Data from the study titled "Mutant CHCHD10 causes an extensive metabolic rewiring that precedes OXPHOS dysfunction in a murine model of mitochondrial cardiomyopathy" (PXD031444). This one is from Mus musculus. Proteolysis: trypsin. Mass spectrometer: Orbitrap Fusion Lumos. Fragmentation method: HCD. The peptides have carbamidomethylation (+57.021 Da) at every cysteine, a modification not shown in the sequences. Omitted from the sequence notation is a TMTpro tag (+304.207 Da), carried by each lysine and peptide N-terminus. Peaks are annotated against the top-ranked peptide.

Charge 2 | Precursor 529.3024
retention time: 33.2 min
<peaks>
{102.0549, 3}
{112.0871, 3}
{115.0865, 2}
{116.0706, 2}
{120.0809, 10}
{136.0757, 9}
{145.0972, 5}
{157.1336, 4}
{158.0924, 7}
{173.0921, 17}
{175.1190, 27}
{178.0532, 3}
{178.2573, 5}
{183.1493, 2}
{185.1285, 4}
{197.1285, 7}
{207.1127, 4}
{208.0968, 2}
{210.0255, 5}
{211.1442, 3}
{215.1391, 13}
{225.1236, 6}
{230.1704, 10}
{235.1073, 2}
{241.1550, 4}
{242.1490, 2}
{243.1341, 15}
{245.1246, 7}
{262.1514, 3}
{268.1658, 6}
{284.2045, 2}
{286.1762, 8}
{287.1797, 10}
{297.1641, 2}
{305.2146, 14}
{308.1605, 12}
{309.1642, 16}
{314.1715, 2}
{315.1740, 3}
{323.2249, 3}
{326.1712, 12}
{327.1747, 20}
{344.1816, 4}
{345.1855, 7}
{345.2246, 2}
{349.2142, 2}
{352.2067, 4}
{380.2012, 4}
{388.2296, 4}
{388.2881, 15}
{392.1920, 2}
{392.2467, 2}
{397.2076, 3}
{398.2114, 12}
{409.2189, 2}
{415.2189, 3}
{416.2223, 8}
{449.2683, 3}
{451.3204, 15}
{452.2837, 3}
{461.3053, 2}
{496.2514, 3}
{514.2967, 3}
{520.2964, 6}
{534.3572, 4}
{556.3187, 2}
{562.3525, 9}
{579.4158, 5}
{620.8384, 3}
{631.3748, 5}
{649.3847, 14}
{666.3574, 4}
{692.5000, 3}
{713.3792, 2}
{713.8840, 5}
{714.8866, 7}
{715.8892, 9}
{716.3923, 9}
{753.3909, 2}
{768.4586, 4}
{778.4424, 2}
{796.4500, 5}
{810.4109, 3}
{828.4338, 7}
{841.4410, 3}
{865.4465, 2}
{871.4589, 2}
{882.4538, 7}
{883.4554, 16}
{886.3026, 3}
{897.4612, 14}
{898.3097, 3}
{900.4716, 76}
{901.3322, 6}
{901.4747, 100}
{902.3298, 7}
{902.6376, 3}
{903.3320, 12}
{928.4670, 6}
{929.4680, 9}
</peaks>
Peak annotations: 112.0871 imm. R-NH3 | 120.0809 imm. F | 158.0924 y1-NH3 | 175.1190 y1 | 245.1246 y2-NH3 | 262.1514 y2 | 305.2146 intact tag | 392.1920 y3-NH3 | 392.2467 b1 | 409.2189 y3 | 449.2683 b2 | 496.2514 y4 | 520.2964 precursor-H2O++ | 534.3572 a3 | 562.3525 b3 | 631.3748 b4-H2O | 649.3847 b4 | 666.3574 y6 | 768.4586 a5 | 778.4424 b5-H2O | 796.4500 b5
Leading candidate: SGLSFSR - very likely
Modifications: only the fixed ones
Theoretical neutral mass: 1056.5888 Da
Matched intensity: 18%
From protein: Stabilin-1 (Stab1, Q8R4Y4)
Residues: 1300-1306
Observed mass: 1056.590 Da